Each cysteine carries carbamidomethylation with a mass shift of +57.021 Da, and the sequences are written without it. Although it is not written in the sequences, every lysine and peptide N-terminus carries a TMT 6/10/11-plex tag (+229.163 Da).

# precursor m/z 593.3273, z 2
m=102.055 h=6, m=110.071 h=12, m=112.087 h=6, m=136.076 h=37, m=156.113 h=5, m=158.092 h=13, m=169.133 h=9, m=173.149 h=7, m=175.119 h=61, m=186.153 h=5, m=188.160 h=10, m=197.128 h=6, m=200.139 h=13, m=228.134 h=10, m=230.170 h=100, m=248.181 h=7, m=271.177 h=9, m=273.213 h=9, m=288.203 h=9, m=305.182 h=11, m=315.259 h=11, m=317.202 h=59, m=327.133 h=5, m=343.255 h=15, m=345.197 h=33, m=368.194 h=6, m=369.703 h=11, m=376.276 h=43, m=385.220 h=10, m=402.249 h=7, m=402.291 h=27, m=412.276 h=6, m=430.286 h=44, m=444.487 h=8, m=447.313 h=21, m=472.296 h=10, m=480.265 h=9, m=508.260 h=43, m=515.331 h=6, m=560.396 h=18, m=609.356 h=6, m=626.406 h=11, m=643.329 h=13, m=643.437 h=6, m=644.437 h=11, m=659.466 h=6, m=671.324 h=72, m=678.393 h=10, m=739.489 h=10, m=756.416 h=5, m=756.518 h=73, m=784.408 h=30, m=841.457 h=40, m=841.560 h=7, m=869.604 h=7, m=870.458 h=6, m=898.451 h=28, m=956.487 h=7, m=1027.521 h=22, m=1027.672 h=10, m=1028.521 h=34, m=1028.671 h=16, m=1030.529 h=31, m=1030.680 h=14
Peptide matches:
#1 DYYINIR | 99%
Elemental formula: C52[13C]4H85N12[15N]O15
Precursor error: +0.7 ppm
Explained intensity: 52%
Source protein: RNA helicase (Dhx15, D3ZD97)
Location: 685-691
Species: Rattus norvegicus
Observed mass: 1184.640 Da
Fragment annotation:
m/z 230.170: intact tag
m/z 671.324: b3
m/z 175.119: y1
m/z 317.202: a1
m/z 508.260: b2
m/z 841.457: y6
m/z 136.076: Y immonium
m/z 345.197: b1
m/z 784.408: b4
m/z 898.451: b5
m/z 158.092: y1-NH3
m/z 200.139: IN-CO internal
m/z 643.329: a3
m/z 228.134: IN internal
m/z 678.393: y5
m/z 385.220: y3-NH3
m/z 480.265: a2
m/z 271.177: y2-NH3
m/z 288.203: y2
m/z 402.249: y3
m/z 112.087: R-NH3 immonium
m/z 515.331: y4
m/z 870.458: a5
m/z 756.416: a4
m/z 327.133: YY internal

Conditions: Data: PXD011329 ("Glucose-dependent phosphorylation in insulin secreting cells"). Organism(s): Rattus norvegicus. The sample: strain: INS-1E; material: cell lysate; medium: Krebs-Ringer bicarbonate HEPES buffer; multiplexed conditions: high glucose 16.7 mM and low glucose 2.5 mM at 5, 30 and 60 min. Proteins were cut into peptides with trypsin. Which instrument? LTQ Orbitrap Elite.